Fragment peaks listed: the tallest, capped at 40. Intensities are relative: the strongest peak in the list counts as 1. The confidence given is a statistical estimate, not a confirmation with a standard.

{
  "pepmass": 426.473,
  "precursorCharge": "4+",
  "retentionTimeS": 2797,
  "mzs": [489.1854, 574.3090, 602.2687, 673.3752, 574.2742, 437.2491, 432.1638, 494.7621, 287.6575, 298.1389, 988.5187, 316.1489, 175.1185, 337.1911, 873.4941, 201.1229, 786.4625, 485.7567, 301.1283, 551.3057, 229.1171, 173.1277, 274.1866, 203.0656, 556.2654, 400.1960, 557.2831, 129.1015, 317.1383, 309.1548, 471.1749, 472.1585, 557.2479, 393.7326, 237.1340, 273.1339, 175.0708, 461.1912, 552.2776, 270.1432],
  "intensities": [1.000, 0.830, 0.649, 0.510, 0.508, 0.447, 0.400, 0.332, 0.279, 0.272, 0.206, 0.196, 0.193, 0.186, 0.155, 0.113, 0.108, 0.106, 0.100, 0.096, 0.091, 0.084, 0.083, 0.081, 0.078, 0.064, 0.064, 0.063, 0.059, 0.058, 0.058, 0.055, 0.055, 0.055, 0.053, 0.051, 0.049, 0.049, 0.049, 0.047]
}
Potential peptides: {"RC[+57.0215]DGLIDSLVHYVR": "high"}
PTMs: carbamidomethylation on C2; Chemical formula: C73H119N23O22S; Matched intensity: 96%; From protein: Plakophilin-2 (PKP2, Q99959); Protein positions: 578-591; Precursor neutral mass: 1701.863 Da
Peak identities:
m/z 173.1277: int(SL-CO)
m/z 175.0708: int(DS-CO)
m/z 175.1185: y_1
m/z 201.1229: int(SL)
m/z 203.0656: int(DS)
m/z 229.1171: int(ID)
m/z 237.1340: int(VH)
m/z 273.1339: int(HY-CO)
m/z 274.1866: y_2
m/z 287.6575: y_4++
m/z 298.1389: int(IDS-H2O)
m/z 301.1283: int(HY)
m/z 316.1489: int(IDS)
m/z 317.1383: b_2
m/z 337.1911: y_5++
m/z 393.7326: y_6++
m/z 400.1960: int(VHY)
m/z 432.1638: b_3
m/z 437.2491: y_3
m/z 461.1912: a_4
m/z 471.1749: b_4-H2O
m/z 472.1585: b_4-NH3
m/z 485.7567: y_8-H2O++
m/z 489.1854: b_4
m/z 494.7621: y_8++
m/z 551.3057: y_9++
m/z 557.2831: y_4-NH3
m/z 574.2742: a_5
m/z 574.3090: y_4
m/z 602.2687: b_5
m/z 673.3752: y_5
m/z 786.4625: y_6
m/z 873.4941: y_7
m/z 988.5187: y_8

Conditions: The sample was prepared from Homo sapiens. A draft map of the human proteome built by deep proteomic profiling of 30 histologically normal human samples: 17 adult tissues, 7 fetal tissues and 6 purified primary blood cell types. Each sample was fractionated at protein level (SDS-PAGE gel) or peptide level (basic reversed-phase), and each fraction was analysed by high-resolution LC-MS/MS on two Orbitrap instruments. The sample: clinical group: histologically normal; time: fetal; material: heart; extract: basic reversed-phase peptide fractionation; method: basic reversed-phase fractionation, LTQ Orbitrap Elite; fraction: 26. The peptides result from digestion with trypsin. Ion dissociation was performed by HCD.